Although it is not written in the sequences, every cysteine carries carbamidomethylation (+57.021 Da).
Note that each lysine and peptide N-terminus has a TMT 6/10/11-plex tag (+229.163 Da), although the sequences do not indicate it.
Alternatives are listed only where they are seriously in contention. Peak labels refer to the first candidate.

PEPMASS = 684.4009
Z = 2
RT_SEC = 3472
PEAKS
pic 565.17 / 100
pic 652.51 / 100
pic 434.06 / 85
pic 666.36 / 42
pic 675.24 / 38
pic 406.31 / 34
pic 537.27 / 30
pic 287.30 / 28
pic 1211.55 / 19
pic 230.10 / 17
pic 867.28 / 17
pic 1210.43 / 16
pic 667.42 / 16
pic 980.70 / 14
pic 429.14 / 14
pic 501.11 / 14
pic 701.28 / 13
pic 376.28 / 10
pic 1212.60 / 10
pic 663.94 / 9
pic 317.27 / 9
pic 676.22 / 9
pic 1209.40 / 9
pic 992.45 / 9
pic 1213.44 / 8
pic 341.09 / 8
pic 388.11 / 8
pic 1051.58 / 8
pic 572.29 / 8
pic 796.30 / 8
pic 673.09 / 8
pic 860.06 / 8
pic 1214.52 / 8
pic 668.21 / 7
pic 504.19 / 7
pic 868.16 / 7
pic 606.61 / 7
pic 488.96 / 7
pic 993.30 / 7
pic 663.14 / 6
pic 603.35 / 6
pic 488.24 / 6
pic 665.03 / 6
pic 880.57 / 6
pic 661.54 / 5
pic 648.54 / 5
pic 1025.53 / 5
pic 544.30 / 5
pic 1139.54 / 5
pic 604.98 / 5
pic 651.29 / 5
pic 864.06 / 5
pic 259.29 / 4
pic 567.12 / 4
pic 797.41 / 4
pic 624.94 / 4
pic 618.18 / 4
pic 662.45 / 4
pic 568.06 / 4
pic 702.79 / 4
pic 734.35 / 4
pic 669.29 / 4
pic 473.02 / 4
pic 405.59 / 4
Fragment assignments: 376.28 (y1 +K); 504.19 (y2 +Q); 796.30 (y4 +EY); 867.28 (y5 +A); 434.06 (y5++); 980.70 (y6 +L); 1051.58 (y7 +A); 317.27 (b1 +S); 388.11 (b2 +A); 501.11 (b3 +L); 572.29 (b4 +A); 701.28 (b5 +E); 992.45 (b7 +YQ); 544.30 (a4); 675.24 (parent-H2O++); 797.41 (y4 13C); 868.16 (y5 13C); 993.30 (b7 13C)
Best candidate: SALAEYQK
Probability: 99%
PTMs: only the fixed ones; Precursor error: +0.8 ppm; Matched intensity: 30%; Protein match: Active regulator of SIRT1 (Rps19bp1, Q8C6B9); Protein's organism: Mus musculus; Neutral mass: 1366.787 Da; Order not fixed by the main ion series: none

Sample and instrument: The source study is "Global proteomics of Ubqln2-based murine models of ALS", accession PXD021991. Species listed for the study: Homo sapiens and Mus musculus. Experimental condition: material: hippocampus; tmt channels: Ubqln2 knockout and wild type littermates mixed; method: TMT10-plex SPS-MS3, Orbitrap Fusion; fraction: 8. Proteins were subjected to digestion with trypsin. MS2 fragmentation method: CID. Fragments were measured at unit resolution, so match them within 0.5 m/z.